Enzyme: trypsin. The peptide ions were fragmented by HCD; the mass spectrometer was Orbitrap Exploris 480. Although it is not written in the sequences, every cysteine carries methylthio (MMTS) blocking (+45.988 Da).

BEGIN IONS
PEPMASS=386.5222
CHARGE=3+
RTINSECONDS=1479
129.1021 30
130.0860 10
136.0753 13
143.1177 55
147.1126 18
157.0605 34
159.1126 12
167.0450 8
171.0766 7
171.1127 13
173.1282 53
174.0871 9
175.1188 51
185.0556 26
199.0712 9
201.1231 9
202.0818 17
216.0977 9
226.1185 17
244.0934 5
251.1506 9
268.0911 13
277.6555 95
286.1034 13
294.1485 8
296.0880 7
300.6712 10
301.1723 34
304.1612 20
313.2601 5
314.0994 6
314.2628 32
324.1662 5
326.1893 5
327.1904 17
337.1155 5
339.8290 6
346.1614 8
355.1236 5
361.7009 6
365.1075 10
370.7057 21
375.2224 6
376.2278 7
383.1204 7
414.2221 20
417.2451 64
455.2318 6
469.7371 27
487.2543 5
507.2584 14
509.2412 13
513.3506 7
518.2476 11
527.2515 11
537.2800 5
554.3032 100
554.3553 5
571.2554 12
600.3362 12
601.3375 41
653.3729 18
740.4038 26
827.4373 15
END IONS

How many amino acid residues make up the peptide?
The peptide has 10 residues.

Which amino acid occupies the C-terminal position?
It is arginine (R).

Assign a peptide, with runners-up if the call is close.
SNESSVHLER 99%

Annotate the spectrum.
174.0871: a2, 175.1188: y1, 185.0556: b2-NH3, 202.0818: b2, 216.0977: internal NE-CO, 244.0934: internal NE, 251.1506: internal HL, 277.6555: y4²⁺, 304.1612: y2, 314.0994: b3-NH3, 324.1662: internal SVH, 327.1904: y5²⁺, 361.7009: y6-H2O²⁺, 370.7057: y6²⁺, 414.2221: y7²⁺, 417.2451: y3, 469.7371: y8-H2O²⁺, 527.2515: y9-NH3²⁺, 537.2800: y4-NH3, 554.3032: y4, 653.3729: y5, 740.4038: y6, 827.4373: y7

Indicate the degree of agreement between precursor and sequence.
Using the theoretical m/z of 386.5230, one obtains an error of -2.2 ppm.

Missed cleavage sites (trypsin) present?
No missed sites.

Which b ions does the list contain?
b2.